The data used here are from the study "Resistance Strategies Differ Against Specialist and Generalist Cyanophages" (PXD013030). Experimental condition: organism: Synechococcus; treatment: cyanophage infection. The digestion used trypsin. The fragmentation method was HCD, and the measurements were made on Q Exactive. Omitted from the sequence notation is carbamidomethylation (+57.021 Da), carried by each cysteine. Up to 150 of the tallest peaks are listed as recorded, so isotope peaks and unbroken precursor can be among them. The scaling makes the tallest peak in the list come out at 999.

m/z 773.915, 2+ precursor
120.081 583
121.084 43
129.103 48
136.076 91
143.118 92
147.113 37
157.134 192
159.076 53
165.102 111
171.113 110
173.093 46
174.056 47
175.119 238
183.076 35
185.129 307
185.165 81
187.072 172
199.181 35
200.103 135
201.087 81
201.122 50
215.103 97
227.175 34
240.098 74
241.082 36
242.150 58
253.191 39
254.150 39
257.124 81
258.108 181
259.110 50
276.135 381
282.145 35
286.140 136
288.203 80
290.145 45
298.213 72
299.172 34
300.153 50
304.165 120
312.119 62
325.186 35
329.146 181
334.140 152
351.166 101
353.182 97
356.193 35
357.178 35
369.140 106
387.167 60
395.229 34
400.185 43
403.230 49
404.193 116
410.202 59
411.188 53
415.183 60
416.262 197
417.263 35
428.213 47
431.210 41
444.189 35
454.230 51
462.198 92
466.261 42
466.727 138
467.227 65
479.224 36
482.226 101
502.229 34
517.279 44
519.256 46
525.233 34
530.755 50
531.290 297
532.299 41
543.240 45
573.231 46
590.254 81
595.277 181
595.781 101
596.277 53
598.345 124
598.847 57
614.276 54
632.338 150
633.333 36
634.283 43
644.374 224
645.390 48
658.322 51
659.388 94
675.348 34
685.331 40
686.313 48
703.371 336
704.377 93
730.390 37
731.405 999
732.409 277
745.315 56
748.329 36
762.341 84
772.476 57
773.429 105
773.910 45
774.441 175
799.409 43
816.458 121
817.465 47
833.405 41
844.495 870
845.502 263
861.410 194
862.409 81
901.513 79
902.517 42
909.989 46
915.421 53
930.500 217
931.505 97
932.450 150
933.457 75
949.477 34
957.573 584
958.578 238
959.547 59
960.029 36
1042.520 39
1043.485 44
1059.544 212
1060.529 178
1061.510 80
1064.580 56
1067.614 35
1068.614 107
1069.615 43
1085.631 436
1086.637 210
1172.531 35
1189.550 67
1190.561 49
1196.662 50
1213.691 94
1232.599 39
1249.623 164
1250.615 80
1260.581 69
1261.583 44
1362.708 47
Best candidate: GEFQQLLSLDQLR
Certainty: 0.99
PTMs: none
Monoisotopic mass: 1545.8151 Da
Backbone bonds with an ion: 11 of 12
Order taken from the database: G1-E2
Fragment annotation: 120.081 (F immonium), 121.084 (F immonium isotope), 159.076 (a2), 175.119 (y1), 187.072 (b2), 199.181 (int. LL-CO), 201.122 (int. LS), 227.175 (int. LL), 242.150 (int. QL), 257.124 (int. QQ), 276.135 (int. FQ), 288.203 (y2), 334.140 (b3), 357.178 (int. LDQ), 404.193 (int. FQQ), 416.262 (y3), 417.263 (y3 isotope), 444.189 (b4-H2O), 462.198 (b4), 517.279 (int. FQQL), 531.290 (y4), 573.231 (b5-NH3), 590.254 (b5), 598.345 (y10-H2O²⁺), 598.847 (y10-H2O²⁺ isotope), 644.374 (y5), 685.331 (b6-H2O), 686.313 (b6-NH3), 731.405 (y6), 732.409 (y6 isotope), 844.495 (y7), 845.502 (y7 isotope), 957.573 (y8), 958.578 (y8 isotope), 1067.614 (y9-H2O), 1068.614 (y9-NH3), 1069.615 (y9-NH3 isotope), 1085.631 (y9), 1086.637 (y9 isotope), 1196.662 (y10-NH3), 1213.691 (y10)